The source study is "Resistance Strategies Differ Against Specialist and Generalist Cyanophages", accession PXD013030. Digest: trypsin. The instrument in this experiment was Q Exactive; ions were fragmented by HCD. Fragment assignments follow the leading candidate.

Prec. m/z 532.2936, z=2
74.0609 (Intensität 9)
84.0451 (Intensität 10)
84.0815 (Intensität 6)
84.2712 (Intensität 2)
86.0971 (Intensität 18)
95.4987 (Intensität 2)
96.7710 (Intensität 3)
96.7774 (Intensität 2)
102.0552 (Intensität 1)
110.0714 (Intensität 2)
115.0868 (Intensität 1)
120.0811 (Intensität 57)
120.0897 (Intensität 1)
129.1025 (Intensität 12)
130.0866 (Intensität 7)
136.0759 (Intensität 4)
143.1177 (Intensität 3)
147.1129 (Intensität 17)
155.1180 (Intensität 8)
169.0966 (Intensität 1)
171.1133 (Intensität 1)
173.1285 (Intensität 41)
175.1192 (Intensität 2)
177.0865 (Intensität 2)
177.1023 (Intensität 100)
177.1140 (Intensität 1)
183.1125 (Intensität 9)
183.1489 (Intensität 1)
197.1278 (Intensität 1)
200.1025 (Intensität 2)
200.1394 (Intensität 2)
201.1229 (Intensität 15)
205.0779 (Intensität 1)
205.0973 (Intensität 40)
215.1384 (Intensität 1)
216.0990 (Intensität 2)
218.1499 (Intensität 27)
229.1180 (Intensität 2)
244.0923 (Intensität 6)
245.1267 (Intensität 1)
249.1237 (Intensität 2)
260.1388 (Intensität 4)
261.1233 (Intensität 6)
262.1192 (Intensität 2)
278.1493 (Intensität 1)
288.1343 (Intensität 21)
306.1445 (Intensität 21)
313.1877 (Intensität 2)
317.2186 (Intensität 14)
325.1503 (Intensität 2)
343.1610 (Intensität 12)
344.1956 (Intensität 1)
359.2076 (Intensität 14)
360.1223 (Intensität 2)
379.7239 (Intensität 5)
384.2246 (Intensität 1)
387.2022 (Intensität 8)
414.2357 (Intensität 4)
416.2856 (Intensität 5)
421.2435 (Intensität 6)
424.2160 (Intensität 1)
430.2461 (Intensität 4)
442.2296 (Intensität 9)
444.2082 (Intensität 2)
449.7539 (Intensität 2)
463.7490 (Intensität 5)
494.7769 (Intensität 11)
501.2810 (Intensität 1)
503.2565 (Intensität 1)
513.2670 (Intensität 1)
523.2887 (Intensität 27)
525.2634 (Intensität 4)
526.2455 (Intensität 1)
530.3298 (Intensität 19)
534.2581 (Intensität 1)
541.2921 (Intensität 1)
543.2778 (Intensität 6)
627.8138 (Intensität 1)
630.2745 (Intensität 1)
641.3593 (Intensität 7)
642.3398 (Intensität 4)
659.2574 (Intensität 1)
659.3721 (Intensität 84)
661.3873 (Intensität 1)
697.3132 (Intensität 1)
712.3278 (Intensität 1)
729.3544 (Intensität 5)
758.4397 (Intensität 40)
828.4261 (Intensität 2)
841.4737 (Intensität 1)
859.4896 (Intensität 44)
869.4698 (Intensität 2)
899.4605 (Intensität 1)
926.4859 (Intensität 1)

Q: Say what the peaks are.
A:
mz,ion
74.0609,T immonium
84.0451,E-H2O immonium
84.0815,K-NH3 immonium
102.0552,E immonium
120.0811,F immonium
129.1025,y1-H2O
130.0866,y1-NH3
143.1177,internal VA-CO
147.1129,y1
171.1133,internal VA
177.1023,a2
200.1394,y2-H2O
201.1229,y2-NH3
205.0973,b2
216.0990,internal EN-CO
218.1499,y2
229.1180,internal VE
244.0923,internal EN
249.1237,internal FT
278.1493,a3
288.1343,b3-H2O
306.1445,b3
313.1877,internal NVV
317.2186,y3
325.1503,internal VEN-H2O
343.1610,internal VEN
379.7239,y7^2
384.2246,internal NVVA
387.2022,b4-H2O
416.2856,y4
421.2435,y8-H2O^2
430.2461,y8^2
442.2296,internal VENV
444.2082,internal TVEN
494.7769,y9-H2O^2
523.2887,parent-H2O^2
530.3298,y5
534.2581,b5
641.3593,y6-H2O
642.3398,y6-NH3
659.3721,y6
729.3544,b7-H2O
758.4397,y7
828.4261,b8-H2O
841.4737,y8-H2O
859.4896,y8
899.4605,b9-H2O

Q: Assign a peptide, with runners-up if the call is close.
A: GFTVENVVAK, probability 0.99

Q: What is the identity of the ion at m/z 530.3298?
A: The peak at m/z 530.3298 belongs to y5, i.e. the last 5 residues (NVVAK), charge 1+.

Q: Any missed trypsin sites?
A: Zero missed sites.

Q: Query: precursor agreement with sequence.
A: Against the calculated m/z of 532.2928, the error is +1.6 ppm.

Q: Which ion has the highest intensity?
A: The peak at m/z 177.1023 belongs to a2, i.e. the first 2 residues (GF), charge 1+, minus CO.